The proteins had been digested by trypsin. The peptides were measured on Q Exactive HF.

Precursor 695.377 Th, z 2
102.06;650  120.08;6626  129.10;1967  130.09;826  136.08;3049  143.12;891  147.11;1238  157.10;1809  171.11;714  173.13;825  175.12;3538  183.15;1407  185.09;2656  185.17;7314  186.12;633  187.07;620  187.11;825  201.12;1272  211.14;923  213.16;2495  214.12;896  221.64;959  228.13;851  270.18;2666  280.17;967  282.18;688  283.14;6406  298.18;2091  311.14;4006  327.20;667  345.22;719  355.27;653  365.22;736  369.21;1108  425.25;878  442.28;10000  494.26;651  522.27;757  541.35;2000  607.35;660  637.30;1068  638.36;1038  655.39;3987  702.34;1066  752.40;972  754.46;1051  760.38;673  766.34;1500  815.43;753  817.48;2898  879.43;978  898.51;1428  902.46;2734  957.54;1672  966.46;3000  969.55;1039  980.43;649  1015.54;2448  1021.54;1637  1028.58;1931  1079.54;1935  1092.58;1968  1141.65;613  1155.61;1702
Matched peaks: 120.08 [imm. F]; 817.48 [y7]; 270.18 [a3]; 185.09 [b2]; 298.18 [b3]; 1092.58 [y10]; 129.10 [y1-18]; 1028.58 [y10-64]; 157.10 [a2]; 957.54 [y9-64]; 1021.54 [y9]; 147.11 [y1]; 369.21 [b4]; 280.17 [b3-18]; 130.09 [y1-17]; 365.22 [y3]; 282.18 [internal PIA]; 607.35 [y5]; 494.26 [y4]; 102.06 [imm. E]
Proposed peptide: SPIAGM(+15.99)PILEAFK
Confidence: high
PTMs: oxidation on M6
Monoisotopic mass: 1388.7374 Da
Explained intensity: 30%
Bond coverage: 8 of 12
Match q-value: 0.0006
Termini: one end was not made by the enzyme
Stretches of unproven order: S1-P2, G5-M6, P7-I8, A11-F12